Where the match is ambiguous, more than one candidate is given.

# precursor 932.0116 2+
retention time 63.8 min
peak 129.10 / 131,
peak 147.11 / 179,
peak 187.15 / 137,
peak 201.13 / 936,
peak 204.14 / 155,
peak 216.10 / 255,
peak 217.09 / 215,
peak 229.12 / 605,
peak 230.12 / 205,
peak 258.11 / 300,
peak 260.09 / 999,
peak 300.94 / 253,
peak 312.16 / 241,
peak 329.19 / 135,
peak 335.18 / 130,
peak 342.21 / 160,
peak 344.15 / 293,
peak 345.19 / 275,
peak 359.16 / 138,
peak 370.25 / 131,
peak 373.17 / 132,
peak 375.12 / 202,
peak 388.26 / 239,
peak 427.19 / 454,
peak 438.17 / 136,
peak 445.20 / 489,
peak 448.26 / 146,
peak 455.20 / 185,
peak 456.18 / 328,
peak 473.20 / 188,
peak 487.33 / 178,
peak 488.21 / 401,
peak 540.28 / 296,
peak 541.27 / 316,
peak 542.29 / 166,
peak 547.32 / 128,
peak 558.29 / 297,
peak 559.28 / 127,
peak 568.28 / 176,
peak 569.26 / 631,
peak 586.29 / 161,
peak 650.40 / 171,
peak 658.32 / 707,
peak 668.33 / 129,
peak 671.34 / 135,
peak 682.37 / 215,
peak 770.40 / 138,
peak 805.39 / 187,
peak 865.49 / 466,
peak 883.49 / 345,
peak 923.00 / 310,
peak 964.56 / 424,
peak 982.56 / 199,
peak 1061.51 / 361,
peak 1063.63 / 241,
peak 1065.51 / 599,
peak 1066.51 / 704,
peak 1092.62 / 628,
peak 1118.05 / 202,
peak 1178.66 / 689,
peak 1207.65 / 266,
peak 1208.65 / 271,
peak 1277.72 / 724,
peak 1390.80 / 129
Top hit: QETNIVDVVSQYVQLK, firm, 99%
Mods: none; Formula: C82H135N21O28; Calculated monoisotopic mass: 1861.9785 Da; Share of listed intensity explained: 34%; Bond coverage: 12 of 15; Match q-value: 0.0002; Precursor neutral mass: 1862.009 Da; Stretches of unproven order: Q1-E2, S10-Q11, Q14-L15
Matched peaks: {"y1 +K": 147.11, "y3 +QL": 388.26, "y4 +V": 487.33, "y5 +Y": 650.40, "y7 +SQ": 865.49, "y8 +V": 964.56, "y9 +V": 1063.63, "y10 +D": 1178.66, "y11 +V": 1277.72, "y12 +I": 1390.80, "b2 +QE": 258.11, "b3 +T": 359.16, "b4 +N": 473.20, "b5 +I": 586.29, "y1-H2O": 129.10, "y3-H2O": 370.25, "b4-H2O": 455.20, "b4-NH3": 456.18, "b5-H2O": 568.28, "b5-NH3": 569.26, "b6-NH3": 668.33, "a2": 230.12, "precursor-H2O(2+)": 923.00, "TNI internal": 329.19}

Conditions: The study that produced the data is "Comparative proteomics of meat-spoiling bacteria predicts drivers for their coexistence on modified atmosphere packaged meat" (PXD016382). The sample: material: bacterial cells; medium: meat simulation medium; time: exponential growth phase. The enzyme used for digestion was trypsin. How were the spectra acquired? On Q Exactive HF-X, using HCD.